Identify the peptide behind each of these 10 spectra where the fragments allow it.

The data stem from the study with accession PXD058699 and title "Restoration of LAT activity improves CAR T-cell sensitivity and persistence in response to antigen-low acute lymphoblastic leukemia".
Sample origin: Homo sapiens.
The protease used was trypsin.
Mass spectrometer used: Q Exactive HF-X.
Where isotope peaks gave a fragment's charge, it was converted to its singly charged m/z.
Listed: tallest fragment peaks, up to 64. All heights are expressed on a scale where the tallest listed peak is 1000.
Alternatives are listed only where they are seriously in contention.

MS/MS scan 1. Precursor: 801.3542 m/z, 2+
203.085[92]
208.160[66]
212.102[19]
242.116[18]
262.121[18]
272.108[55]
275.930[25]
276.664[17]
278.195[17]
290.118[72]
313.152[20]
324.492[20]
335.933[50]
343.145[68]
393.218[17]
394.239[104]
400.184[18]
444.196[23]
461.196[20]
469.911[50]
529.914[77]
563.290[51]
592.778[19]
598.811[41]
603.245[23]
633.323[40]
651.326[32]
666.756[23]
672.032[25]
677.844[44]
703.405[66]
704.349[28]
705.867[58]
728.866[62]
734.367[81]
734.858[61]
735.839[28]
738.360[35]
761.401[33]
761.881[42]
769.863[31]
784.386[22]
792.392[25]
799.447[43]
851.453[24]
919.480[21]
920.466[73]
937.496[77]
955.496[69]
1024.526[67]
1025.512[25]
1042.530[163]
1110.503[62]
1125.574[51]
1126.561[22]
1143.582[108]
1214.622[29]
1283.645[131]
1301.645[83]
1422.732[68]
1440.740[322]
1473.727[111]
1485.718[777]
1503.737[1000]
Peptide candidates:
* MASATSSS(+79.97)QR(+6.02)DWGK(+4.03), low, 55%
* MASATSS(+79.97)SQR(+6.02)DWGK(+4.03), very low, 35%
* MASATS(+79.97)SSQR(+6.02)DWGK(+4.03), very low, 10%
The doubt is over which residue is modified.
Labelled peaks for the first candidate:
203.085[92] = b2
208.160[66] = y2
212.102[19] = unassigned
242.116[18] = unassigned
262.121[18] = a3
272.108[55] = b3-H2O
275.930[25] = unassigned
276.664[17] = unassigned
278.195[17] = unassigned
290.118[72] = b3
313.152[20] = unassigned
324.492[20] = unassigned
335.933[50] = unassigned
343.145[68] = b4-H2O
393.218[17] = unassigned
394.239[104] = y3
400.184[18] = unassigned
444.196[23] = b5-H2O
461.196[20] = unassigned
469.911[50] = unassigned
529.914[77] = unassigned
563.290[51] = unassigned
592.778[19] = unassigned
598.811[41] = unassigned
603.245[23] = unassigned
633.323[40] = unassigned
651.326[32] = y12-H3PO4++
666.756[23] = unassigned
672.032[25] = unassigned
677.844[44] = unassigned
703.405[66] = unassigned
704.349[28] = unassigned
705.867[58] = unassigned
728.866[62] = unassigned
734.367[81] = unassigned
734.858[61] = unassigned
735.839[28] = y13++
738.360[35] = unassigned
761.401[33] = unassigned
761.881[42] = unassigned
769.863[31] = unassigned
784.386[22] = unassigned
792.392[25] = unassigned
799.447[43] = y6
851.453[24] = unassigned
919.480[21] = unassigned
920.466[73] = unassigned
937.496[77] = unassigned
955.496[69] = y8-H3PO4
1024.526[67] = unassigned
1025.512[25] = unassigned
1042.530[163] = y9-H3PO4
1110.503[62] = b11-H3PO4
1125.574[51] = unassigned
1126.561[22] = unassigned
1143.582[108] = y10-H3PO4
1214.622[29] = y11-H3PO4
1283.645[131] = unassigned
1301.645[83] = y12-H3PO4
1422.732[68] = unassigned
1440.740[322] = unassigned
1473.727[111] = unassigned
1485.718[777] = unassigned
1503.737[1000] = unassigned

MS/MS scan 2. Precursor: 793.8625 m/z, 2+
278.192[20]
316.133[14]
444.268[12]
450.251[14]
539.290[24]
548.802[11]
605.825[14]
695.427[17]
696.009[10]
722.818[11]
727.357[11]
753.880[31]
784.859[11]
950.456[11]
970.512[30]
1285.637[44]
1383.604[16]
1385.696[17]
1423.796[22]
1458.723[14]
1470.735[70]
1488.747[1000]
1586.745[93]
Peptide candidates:
* MFGGPGTAS(+79.97)R(+6.02)PSSSR(+6.02), low, 40%
* MFGGPGT(+79.97)ASR(+6.02)PSSSR(+6.02), very low, 15%
* other, low, 45%
The doubt is over which residue is modified.
Labelled peaks for the first candidate:
278.192[20] = unassigned
316.133[14] = unassigned
444.268[12] = unassigned
450.251[14] = unassigned
539.290[24] = y5
548.802[11] = y11-H3PO4++
605.825[14] = y13-H3PO4++
695.427[17] = unassigned
696.009[10] = unassigned
722.818[11] = unassigned
727.357[11] = unassigned
753.880[31] = unassigned
784.859[11] = precursor-H2O++
950.456[11] = b10-H3PO4
970.512[30] = unassigned
1285.637[44] = unassigned
1383.604[16] = unassigned
1385.696[17] = unassigned
1423.796[22] = unassigned
1458.723[14] = unassigned
1470.735[70] = unassigned
1488.747[1000] = unassigned
1586.745[93] = unassigned

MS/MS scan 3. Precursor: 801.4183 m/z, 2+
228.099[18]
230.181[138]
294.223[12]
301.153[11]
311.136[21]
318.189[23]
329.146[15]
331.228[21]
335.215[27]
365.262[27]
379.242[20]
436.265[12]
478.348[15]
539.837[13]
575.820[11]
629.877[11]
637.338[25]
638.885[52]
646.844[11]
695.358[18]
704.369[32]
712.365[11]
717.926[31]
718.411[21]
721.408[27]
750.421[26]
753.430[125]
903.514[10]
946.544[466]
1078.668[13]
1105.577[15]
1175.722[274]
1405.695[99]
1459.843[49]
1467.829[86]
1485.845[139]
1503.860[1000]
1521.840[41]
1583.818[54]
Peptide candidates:
* S(+79.97)GTTPK(+4.03)PVINSTPGR(+6.02), high, 90%
* SGT(+79.97)TPK(+4.03)PVINSTPGR(+6.02), very low, 5%
The doubt is over which residue is modified.
Formula: C58[13C]6H107[2H]4N20O25P
Precursor mass error: +0.1 ppm
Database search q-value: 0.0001
Labelled peaks for the first candidate:
228.099[18] = b3-H3PO4
230.181[138] = unassigned
294.223[12] = unassigned
301.153[11] = unassigned
311.136[21] = unassigned
318.189[23] = y3-NH3
329.146[15] = b4-H3PO4
331.228[21] = int TPK(+4.03)
335.215[27] = y3
365.262[27] = unassigned
379.242[20] = unassigned
436.265[12] = y4
478.348[15] = unassigned
539.837[13] = y10++
575.820[11] = unassigned
629.877[11] = y12-H2O++
637.338[25] = y6
638.885[52] = y12++
646.844[11] = unassigned
695.358[18] = unassigned
704.369[32] = unassigned
712.365[11] = unassigned
717.926[31] = y14++
718.411[21] = unassigned
721.408[27] = unassigned
750.421[26] = y7
753.430[125] = unassigned
903.514[10] = unassigned
946.544[466] = y9
1078.668[13] = y10
1105.577[15] = unassigned
1175.722[274] = y11
1405.695[99] = unassigned
1459.843[49] = unassigned
1467.829[86] = unassigned
1485.845[139] = unassigned
1503.860[1000] = unassigned
1521.840[41] = unassigned
1583.818[54] = unassigned

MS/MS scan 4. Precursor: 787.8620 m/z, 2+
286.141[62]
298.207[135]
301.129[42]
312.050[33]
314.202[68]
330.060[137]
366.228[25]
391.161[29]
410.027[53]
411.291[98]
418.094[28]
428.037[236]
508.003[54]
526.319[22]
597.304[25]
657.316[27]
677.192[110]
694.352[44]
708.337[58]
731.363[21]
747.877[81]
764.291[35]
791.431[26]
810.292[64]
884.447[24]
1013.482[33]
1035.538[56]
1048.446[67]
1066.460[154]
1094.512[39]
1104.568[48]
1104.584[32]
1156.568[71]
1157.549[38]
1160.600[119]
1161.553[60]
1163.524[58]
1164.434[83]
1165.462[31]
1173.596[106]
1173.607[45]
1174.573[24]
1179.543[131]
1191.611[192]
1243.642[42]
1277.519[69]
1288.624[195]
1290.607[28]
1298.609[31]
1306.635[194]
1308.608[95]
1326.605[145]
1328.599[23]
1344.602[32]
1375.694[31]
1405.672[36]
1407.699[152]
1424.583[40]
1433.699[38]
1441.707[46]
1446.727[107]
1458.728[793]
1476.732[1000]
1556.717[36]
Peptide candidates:
* AVDSS(+79.97)SMR(+6.02)EDLFK(+4.03), low, 50%
* AVDS(+79.97)SSMR(+6.02)EDLFK(+4.03), low, 40%
* AVDSSS(+79.97)MR(+6.02)EDLFK(+4.03), very low, 10%
The doubt is over which residue is modified.
Labelled peaks for the first candidate:
286.141[62] = b3
298.207[135] = y2
301.129[42] = unassigned
312.050[33] = unassigned
314.202[68] = unassigned
330.060[137] = unassigned
366.228[25] = unassigned
391.161[29] = unassigned
410.027[53] = unassigned
411.291[98] = y3
418.094[28] = unassigned
428.037[236] = unassigned
508.003[54] = unassigned
526.319[22] = y4
597.304[25] = unassigned
657.316[27] = unassigned
677.192[110] = unassigned
694.352[44] = unassigned
708.337[58] = unassigned
731.363[21] = unassigned
747.877[81] = unassigned
764.291[35] = unassigned
791.431[26] = unassigned
810.292[64] = unassigned
884.447[24] = unassigned
1013.482[33] = unassigned
1035.538[56] = unassigned
1048.446[67] = unassigned
1066.460[154] = b10-H3PO4
1094.512[39] = unassigned
1104.568[48] = y9-H3PO4
1104.584[32] = unassigned
1156.568[71] = unassigned
1157.549[38] = unassigned
1160.600[119] = unassigned
1161.553[60] = unassigned
1163.524[58] = unassigned
1164.434[83] = b10
1165.462[31] = unassigned
1173.596[106] = unassigned
1173.607[45] = unassigned
1174.573[24] = unassigned
1179.543[131] = b11-H3PO4
1191.611[192] = y10-H3PO4
1243.642[42] = unassigned
1277.519[69] = b11
1288.624[195] = unassigned
1290.607[28] = unassigned
1298.609[31] = unassigned
1306.635[194] = y11-H3PO4
1308.608[95] = unassigned
1326.605[145] = b12-H3PO4
1328.599[23] = unassigned
1344.602[32] = unassigned
1375.694[31] = unassigned
1405.672[36] = unassigned
1407.699[152] = unassigned
1424.583[40] = b12
1433.699[38] = unassigned
1441.707[46] = unassigned
1446.727[107] = unassigned
1458.728[793] = unassigned
1476.732[1000] = unassigned
1556.717[36] = unassigned

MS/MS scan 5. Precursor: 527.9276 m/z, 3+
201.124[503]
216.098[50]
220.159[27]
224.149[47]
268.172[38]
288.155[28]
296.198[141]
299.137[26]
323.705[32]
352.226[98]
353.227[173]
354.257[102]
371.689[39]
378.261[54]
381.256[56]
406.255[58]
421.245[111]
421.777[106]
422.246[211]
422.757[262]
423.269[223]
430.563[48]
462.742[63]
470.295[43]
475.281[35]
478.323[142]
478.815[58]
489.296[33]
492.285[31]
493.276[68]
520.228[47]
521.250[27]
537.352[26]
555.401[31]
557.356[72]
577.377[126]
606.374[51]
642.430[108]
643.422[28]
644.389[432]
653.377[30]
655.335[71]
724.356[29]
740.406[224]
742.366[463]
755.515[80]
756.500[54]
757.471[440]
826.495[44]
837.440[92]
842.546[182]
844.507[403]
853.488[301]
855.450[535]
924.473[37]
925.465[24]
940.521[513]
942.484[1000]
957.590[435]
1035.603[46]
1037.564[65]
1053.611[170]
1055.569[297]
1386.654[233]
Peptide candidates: no reliable match

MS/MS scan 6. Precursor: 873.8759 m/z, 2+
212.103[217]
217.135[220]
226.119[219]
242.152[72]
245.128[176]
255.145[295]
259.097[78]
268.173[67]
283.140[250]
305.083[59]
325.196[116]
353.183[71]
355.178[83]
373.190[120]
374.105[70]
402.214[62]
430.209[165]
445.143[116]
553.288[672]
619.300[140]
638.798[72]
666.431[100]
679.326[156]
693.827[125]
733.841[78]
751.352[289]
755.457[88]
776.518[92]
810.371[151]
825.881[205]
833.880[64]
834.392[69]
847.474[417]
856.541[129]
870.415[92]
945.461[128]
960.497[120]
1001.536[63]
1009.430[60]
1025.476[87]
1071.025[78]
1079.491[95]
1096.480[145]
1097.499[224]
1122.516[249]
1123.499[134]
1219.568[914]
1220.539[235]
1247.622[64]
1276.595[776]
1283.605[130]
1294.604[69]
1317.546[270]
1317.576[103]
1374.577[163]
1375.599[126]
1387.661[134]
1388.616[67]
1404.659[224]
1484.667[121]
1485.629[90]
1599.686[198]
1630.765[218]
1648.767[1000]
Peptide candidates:
* FPQGPPSQMGS(+79.97)PMGSR(+6.02), very high, 99%
Formula: C64[13C]6H110N21O25PS2
Precursor mass error: +0.6 ppm
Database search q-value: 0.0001
Labelled peaks:
212.103[217] = unassigned
217.135[220] = a2
226.119[219] = int PQ
242.152[72] = unassigned
245.128[176] = b2
255.145[295] = unassigned
259.097[78] = unassigned
268.173[67] = y2
283.140[250] = int PQG
305.083[59] = unassigned
325.196[116] = y3
353.183[71] = unassigned
355.178[83] = b3-H2O
373.190[120] = b3
374.105[70] = unassigned
402.214[62] = a4
430.209[165] = b4
445.143[116] = unassigned
553.288[672] = y5
619.300[140] = unassigned
638.798[72] = y13-H3PO4++
666.431[100] = unassigned
679.326[156] = y7-H3PO4
693.827[125] = unassigned
733.841[78] = unassigned
751.352[289] = y15-H3PO4++
755.457[88] = unassigned
776.518[92] = unassigned
810.371[151] = y8-H3PO4
825.881[205] = unassigned
833.880[64] = unassigned
834.392[69] = unassigned
847.474[417] = unassigned
856.541[129] = unassigned
870.415[92] = unassigned
945.461[128] = unassigned
960.497[120] = unassigned
1001.536[63] = unassigned
1009.430[60] = unassigned
1025.476[87] = y10-H3PO4
1071.025[78] = unassigned
1079.491[95] = unassigned
1096.480[145] = b11-H3PO4
1097.499[224] = unassigned
1122.516[249] = y11-H3PO4
1123.499[134] = unassigned
1219.568[914] = y12-H3PO4
1220.539[235] = unassigned
1247.622[64] = unassigned
1276.595[776] = y13-H3PO4
1283.605[130] = unassigned
1294.604[69] = unassigned
1317.546[270] = y12
1317.576[103] = unassigned
1374.577[163] = y13
1375.599[126] = unassigned
1387.661[134] = unassigned
1388.616[67] = unassigned
1404.659[224] = y14-H3PO4
1484.667[121] = unassigned
1485.629[90] = y14-NH3
1599.686[198] = y15
1630.765[218] = unassigned
1648.767[1000] = unassigned

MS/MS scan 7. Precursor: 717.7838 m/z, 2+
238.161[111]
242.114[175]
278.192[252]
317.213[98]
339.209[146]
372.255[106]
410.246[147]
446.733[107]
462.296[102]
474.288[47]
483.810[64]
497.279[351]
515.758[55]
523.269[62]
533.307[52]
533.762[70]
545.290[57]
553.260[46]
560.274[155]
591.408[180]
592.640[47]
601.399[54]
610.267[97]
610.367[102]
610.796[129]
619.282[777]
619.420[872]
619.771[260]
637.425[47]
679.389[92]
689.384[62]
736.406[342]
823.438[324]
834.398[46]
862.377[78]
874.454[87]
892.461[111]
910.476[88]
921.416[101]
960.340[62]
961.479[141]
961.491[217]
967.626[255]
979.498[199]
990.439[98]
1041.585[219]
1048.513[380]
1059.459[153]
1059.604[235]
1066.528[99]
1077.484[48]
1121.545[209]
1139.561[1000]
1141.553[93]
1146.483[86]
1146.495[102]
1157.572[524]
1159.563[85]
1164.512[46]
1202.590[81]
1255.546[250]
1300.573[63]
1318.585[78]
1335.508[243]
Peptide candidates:
* ATSS(+79.97)SSGS(+79.97)LSATGR(+6.02), low, 45%
* ATSSS(+79.97)SGS(+79.97)LSATGR(+6.02), very low, 25%
* ATS(+79.97)SSSGS(+79.97)LSATGR(+6.02), very low, 20%
* AT(+79.97)SSSSGS(+79.97)LSATGR(+6.02), very low, 10%
The doubt is over which residue is modified.
Labelled peaks for the first candidate:
238.161[111] = y2
242.114[175] = b3-H2O
278.192[252] = unassigned
317.213[98] = unassigned
339.209[146] = y3
372.255[106] = unassigned
410.246[147] = y4
446.733[107] = unassigned
462.296[102] = unassigned
474.288[47] = unassigned
483.810[64] = unassigned
497.279[351] = y5
515.758[55] = unassigned
523.269[62] = unassigned
533.307[52] = unassigned
533.762[70] = unassigned
545.290[57] = unassigned
553.260[46] = unassigned
560.274[155] = unassigned
591.408[180] = unassigned
592.640[47] = unassigned
601.399[54] = unassigned
610.267[97] = unassigned
610.367[102] = y6
610.796[129] = unassigned
619.282[777] = unassigned
619.420[872] = unassigned
619.771[260] = unassigned
637.425[47] = unassigned
679.389[92] = y7-H3PO4
689.384[62] = unassigned
736.406[342] = y8-H3PO4
823.438[324] = y9-H3PO4
834.398[46] = unassigned
862.377[78] = unassigned
874.454[87] = unassigned
892.461[111] = unassigned
910.476[88] = y10-H3PO4
921.416[101] = y9
960.340[62] = unassigned
961.479[141] = unassigned
961.491[217] = unassigned
967.626[255] = unassigned
979.498[199] = unassigned
990.439[98] = y10-H2O
1041.585[219] = unassigned
1048.513[380] = unassigned
1059.459[153] = unassigned
1059.604[235] = unassigned
1066.528[99] = unassigned
1077.484[48] = unassigned
1121.545[209] = unassigned
1139.561[1000] = unassigned
1141.553[93] = unassigned
1146.483[86] = unassigned
1146.495[102] = unassigned
1157.572[524] = unassigned
1159.563[85] = unassigned
1164.512[46] = y12-H3PO4
1202.590[81] = unassigned
1255.546[250] = unassigned
1300.573[63] = unassigned
1318.585[78] = unassigned
1335.508[243] = unassigned

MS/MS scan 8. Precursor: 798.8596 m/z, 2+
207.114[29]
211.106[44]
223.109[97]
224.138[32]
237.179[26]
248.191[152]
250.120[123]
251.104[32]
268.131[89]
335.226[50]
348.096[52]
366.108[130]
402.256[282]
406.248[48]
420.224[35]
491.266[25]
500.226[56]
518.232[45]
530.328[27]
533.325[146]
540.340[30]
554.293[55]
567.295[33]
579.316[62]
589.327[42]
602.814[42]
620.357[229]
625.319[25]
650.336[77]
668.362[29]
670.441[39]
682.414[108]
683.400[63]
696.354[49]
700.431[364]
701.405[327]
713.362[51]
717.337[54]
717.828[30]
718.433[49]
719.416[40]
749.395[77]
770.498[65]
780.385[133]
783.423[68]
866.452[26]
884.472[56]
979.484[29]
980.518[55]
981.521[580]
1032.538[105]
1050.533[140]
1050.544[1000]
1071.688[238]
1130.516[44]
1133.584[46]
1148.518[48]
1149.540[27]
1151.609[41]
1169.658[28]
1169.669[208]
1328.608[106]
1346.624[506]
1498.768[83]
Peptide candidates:
* YSPTS(+79.97)PTYSPTSPK(+4.03), very high, 99%
Formula: C68H98[2H]4N15O27P
Precursor mass error: -0.7 ppm
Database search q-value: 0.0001
Labelled peaks:
207.114[29] = unassigned
211.106[44] = unassigned
223.109[97] = a2
224.138[32] = unassigned
237.179[26] = unassigned
248.191[152] = y2
250.120[123] = unassigned
251.104[32] = b2
268.131[89] = unassigned
335.226[50] = y3
348.096[52] = int PTS(+79.97)-H2O
366.108[130] = int PTS(+79.97)
402.256[282] = unassigned
406.248[48] = unassigned
420.224[35] = unassigned
491.266[25] = y9++
500.226[56] = unassigned
518.232[45] = b5-H3PO4
530.328[27] = unassigned
533.325[146] = y5
540.340[30] = unassigned
554.293[55] = unassigned
567.295[33] = unassigned
579.316[62] = unassigned
589.327[42] = unassigned
602.814[42] = unassigned
620.357[229] = y6
625.319[25] = unassigned
650.336[77] = unassigned
668.362[29] = unassigned
670.441[39] = unassigned
682.414[108] = unassigned
683.400[63] = unassigned
696.354[49] = unassigned
700.431[364] = unassigned
701.405[327] = unassigned
713.362[51] = unassigned
717.337[54] = y13++
717.828[30] = unassigned
718.433[49] = unassigned
719.416[40] = unassigned
749.395[77] = unassigned
770.498[65] = unassigned
780.385[133] = unassigned
783.423[68] = y7
866.452[26] = y8-H2O
884.472[56] = y8
979.484[29] = unassigned
980.518[55] = unassigned
981.521[580] = y9
1032.538[105] = unassigned
1050.533[140] = unassigned
1050.544[1000] = y10-H3PO4
1071.688[238] = unassigned
1130.516[44] = y10-H2O
1133.584[46] = unassigned
1148.518[48] = y10
1149.540[27] = unassigned
1151.609[41] = unassigned
1169.658[28] = unassigned
1169.669[208] = unassigned
1328.608[106] = y12-H2O
1346.624[506] = y12
1498.768[83] = unassigned

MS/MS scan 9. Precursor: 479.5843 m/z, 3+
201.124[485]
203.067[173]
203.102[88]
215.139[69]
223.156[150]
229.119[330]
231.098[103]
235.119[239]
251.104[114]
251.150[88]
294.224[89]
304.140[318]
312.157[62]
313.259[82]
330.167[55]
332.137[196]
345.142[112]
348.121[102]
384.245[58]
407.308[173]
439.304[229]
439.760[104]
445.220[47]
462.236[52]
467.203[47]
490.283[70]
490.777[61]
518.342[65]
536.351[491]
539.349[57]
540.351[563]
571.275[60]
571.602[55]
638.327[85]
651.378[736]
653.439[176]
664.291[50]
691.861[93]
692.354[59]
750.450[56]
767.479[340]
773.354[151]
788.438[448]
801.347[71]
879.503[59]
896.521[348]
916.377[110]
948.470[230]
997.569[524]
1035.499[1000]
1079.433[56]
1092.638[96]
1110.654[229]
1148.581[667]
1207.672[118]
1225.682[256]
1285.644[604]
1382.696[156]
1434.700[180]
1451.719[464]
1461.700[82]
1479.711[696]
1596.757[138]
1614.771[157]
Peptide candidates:
* LDLTENLTGS(+79.97)K(+4.03)R(+6.02), high, 90%
* LDLTENLT(+79.97)GSK(+4.03)R(+6.02), very low, 5%
The doubt is over which residue is modified.
Formula: C50[13C]6H96[2H]4N17O24P
Precursor mass error: -0.4 ppm
Labelled peaks for the first candidate:
201.124[485] = a2
203.067[173] = unassigned
203.102[88] = unassigned
215.139[69] = unassigned
223.156[150] = unassigned
229.119[330] = b2
231.098[103] = unassigned
235.119[239] = unassigned
251.104[114] = unassigned
251.150[88] = unassigned
294.224[89] = unassigned
304.140[318] = unassigned
312.157[62] = int DLT-H2O
313.259[82] = y2
330.167[55] = int DLT
332.137[196] = unassigned
345.142[112] = int TEN
348.121[102] = unassigned
384.245[58] = y7-H3PO4++
407.308[173] = unassigned
439.304[229] = y4-H3PO4
439.760[104] = unassigned
445.220[47] = unassigned
462.236[52] = unassigned
467.203[47] = unassigned
490.283[70] = unassigned
490.777[61] = unassigned
518.342[65] = unassigned
536.351[491] = unassigned
539.349[57] = unassigned
540.351[563] = y5-H3PO4
571.275[60] = unassigned
571.602[55] = unassigned
638.327[85] = y5
651.378[736] = unassigned
653.439[176] = y6-H3PO4
664.291[50] = unassigned
691.861[93] = unassigned
692.354[59] = unassigned
750.450[56] = unassigned
767.479[340] = y7-H3PO4
773.354[151] = unassigned
788.438[448] = unassigned
801.347[71] = unassigned
879.503[59] = unassigned
896.521[348] = y8-H3PO4
916.377[110] = unassigned
948.470[230] = unassigned
997.569[524] = y9-H3PO4
1035.499[1000] = unassigned
1079.433[56] = unassigned
1092.638[96] = unassigned
1110.654[229] = y10-H3PO4
1148.581[667] = unassigned
1207.672[118] = unassigned
1225.682[256] = y11-H3PO4
1285.644[604] = unassigned
1382.696[156] = unassigned
1434.700[180] = unassigned
1451.719[464] = unassigned
1461.700[82] = unassigned
1479.711[696] = unassigned
1596.757[138] = unassigned
1614.771[157] = unassigned

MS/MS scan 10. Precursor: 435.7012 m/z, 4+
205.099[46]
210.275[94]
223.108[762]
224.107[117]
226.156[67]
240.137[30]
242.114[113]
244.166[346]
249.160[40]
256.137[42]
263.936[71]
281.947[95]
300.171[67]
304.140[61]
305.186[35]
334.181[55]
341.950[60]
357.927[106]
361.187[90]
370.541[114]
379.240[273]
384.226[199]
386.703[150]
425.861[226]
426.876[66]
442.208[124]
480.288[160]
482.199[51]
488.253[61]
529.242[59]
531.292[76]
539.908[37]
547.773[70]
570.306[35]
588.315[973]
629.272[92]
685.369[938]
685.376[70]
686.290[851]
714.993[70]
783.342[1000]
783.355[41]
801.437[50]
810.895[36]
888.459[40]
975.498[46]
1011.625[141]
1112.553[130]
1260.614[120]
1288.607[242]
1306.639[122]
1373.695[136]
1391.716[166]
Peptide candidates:
* SYIS(+79.97)PHSSPSHTPTR(+6.02), moderate, 65%
* S(+79.97)YISPHSSPSHTPTR(+6.02), very low, 15%
* SY(+79.97)ISPHSSPSHTPTR(+6.02), very low, 5%
* other, very low, 15%
The doubt is over which residue is modified.
Labelled peaks for the first candidate:
205.099[46] = unassigned
210.275[94] = unassigned
223.108[762] = a2
224.107[117] = unassigned
226.156[67] = unassigned
240.137[30] = unassigned
242.114[113] = unassigned
244.166[346] = unassigned
249.160[40] = unassigned
256.137[42] = unassigned
263.936[71] = unassigned
281.947[95] = unassigned
300.171[67] = y5-H2O++
304.140[61] = unassigned
305.186[35] = unassigned
334.181[55] = unassigned
341.950[60] = unassigned
357.927[106] = unassigned
361.187[90] = unassigned
370.541[114] = unassigned
379.240[273] = y3
384.226[199] = unassigned
386.703[150] = unassigned
425.861[226] = unassigned
426.876[66] = unassigned
442.208[124] = unassigned
480.288[160] = y4
482.199[51] = unassigned
488.253[61] = y9++
529.242[59] = unassigned
531.292[76] = unassigned
539.908[37] = unassigned
547.773[70] = y10-H2O++
570.306[35] = unassigned
588.315[973] = unassigned
629.272[92] = unassigned
685.369[938] = unassigned
685.376[70] = unassigned
686.290[851] = unassigned
714.993[70] = unassigned
783.342[1000] = unassigned
783.355[41] = unassigned
801.437[50] = y7
810.895[36] = unassigned
888.459[40] = y8
975.498[46] = y9
1011.625[141] = unassigned
1112.553[130] = y10
1260.614[120] = unassigned
1288.607[242] = unassigned
1306.639[122] = unassigned
1373.695[136] = unassigned
1391.716[166] = y13-H3PO4